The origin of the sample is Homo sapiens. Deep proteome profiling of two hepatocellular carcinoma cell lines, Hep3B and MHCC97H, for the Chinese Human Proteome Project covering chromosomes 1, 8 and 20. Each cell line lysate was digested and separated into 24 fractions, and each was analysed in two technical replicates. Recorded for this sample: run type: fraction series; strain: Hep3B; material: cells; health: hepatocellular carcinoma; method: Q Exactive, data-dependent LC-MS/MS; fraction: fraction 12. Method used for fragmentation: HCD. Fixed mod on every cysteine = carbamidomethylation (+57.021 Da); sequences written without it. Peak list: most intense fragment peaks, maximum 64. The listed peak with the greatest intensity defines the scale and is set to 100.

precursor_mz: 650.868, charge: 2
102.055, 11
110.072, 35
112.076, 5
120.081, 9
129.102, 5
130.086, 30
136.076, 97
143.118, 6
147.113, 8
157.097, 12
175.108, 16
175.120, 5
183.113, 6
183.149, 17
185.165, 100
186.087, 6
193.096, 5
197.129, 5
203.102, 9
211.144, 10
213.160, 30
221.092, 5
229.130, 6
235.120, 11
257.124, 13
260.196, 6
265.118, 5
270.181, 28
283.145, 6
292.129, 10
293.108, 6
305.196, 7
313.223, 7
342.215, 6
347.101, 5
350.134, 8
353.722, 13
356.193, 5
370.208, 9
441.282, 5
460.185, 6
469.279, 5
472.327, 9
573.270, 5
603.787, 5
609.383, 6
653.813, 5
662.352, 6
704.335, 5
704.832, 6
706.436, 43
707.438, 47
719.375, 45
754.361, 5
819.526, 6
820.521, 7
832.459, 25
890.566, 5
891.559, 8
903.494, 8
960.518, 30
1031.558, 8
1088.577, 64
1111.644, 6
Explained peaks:
| m/z | ion |
|---|---|
| 147.113 | y1 +K |
| 260.196 | y2 +L |
| 662.352 | y5 +CEL |
| 719.375 | y6 +G |
| 832.459 | y7 +I |
| 903.494 | y8 +A |
| 960.518 | y9 +G |
| 1031.558 | y10 +A |
| 1088.577 | y11 +G |
| 213.160 | b2 +LV |
| 270.181 | b3 +G |
| 469.279 | b6 +AGA |
| 129.102 | y1-H2O |
| 130.086 | y1-NH3 |
| 185.165 | a2 |
| 441.282 | a6 |
| 157.097 | int(VG) |
| 186.087 | int(GAG) |
| 257.124 | int(GAGA) |
| 347.101 | int(GCE) |
| 460.185 | int(IGCE) |
| 102.055 | Imm-E |
Likeliest peptide: LVGAGAIGCELLK (99%)
Mods: only the fixed ones; Calculated monoisotopic mass: 1299.7221 Da; Intensity explained: 48%; Observed mass: 1299.721 Da